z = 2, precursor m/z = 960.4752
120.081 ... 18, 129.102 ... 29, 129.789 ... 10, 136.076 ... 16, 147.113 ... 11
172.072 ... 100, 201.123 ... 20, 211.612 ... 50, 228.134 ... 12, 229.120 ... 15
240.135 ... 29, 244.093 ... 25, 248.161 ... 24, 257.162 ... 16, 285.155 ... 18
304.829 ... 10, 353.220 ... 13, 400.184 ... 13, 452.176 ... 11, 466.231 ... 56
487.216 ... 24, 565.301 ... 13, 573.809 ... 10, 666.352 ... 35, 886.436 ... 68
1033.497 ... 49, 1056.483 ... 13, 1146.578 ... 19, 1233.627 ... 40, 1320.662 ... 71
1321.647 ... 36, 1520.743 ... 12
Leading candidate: GNIDSISSLFGYTVSMTK
ID confidence: 0.99
Mods: none | Chemical formula: C84H134N20O29S | Intensity explained: 77% | Protein match: Stage 0 sporulation protein A (spo0A, P06534) | Species: Bacillus subtilis | Measured neutral mass: 1918.936 Da | Residues whose order the peaks leave open: G1-N2, G11-Y12, S15-M16
Fragment ions:
  172.072 b2
  1320.662 y12
  886.436 y8
  466.231 y4
  1033.497 y9
  1233.627 y11
  666.352 y6
  129.102 y1-18
  487.216 b5
  248.161 y2
  201.123 internal SI
  1146.578 y10
  285.155 b3
  120.081 imm F
  136.076 imm Y
  257.162 a3
  229.120 internal ID
  400.184 b4
  565.301 y5
  1520.743 y14
  228.134 internal NI
  147.113 y1

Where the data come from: Material from Bacillus subtilis subsp. subtilis str. 168 was analysed. Sample details: strain: 168. Digest: trypsin. Acquired on Q Exactive.